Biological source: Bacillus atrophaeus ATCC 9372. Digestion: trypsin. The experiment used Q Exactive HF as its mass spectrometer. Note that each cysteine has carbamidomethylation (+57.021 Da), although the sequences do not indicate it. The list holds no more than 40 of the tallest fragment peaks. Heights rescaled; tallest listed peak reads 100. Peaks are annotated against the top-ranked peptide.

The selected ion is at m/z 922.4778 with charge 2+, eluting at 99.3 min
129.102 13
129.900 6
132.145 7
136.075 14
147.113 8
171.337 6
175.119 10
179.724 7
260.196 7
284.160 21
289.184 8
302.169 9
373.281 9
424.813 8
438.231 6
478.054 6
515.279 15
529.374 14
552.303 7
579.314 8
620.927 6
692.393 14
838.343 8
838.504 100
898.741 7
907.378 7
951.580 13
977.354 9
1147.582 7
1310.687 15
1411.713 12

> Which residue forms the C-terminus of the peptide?
K (lysine).

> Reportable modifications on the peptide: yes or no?
None to report.

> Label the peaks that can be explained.
129.102 y1-H2O
147.113 y1
260.196 y2
284.160 b3-H2O
302.169 b3
373.281 y3
529.374 y5
579.314 int. PPDGVL
838.504 y8
951.580 y9
1310.687 y12
1411.713 y13

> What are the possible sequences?
VTTMTDEDLPPDGVLIK
Confidence: 0.90
Alternatives: none

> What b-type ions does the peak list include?
b3.

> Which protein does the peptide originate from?
Oxidoreductase (BATR1942_02770, A0ABM5LUQ6), residues 21 to 37.

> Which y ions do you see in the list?
y1, y2, y3, y5, y8, y9, y12 and y13.

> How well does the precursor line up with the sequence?
With a calculated m/z of 922.4715, the error comes to +6.8 ppm.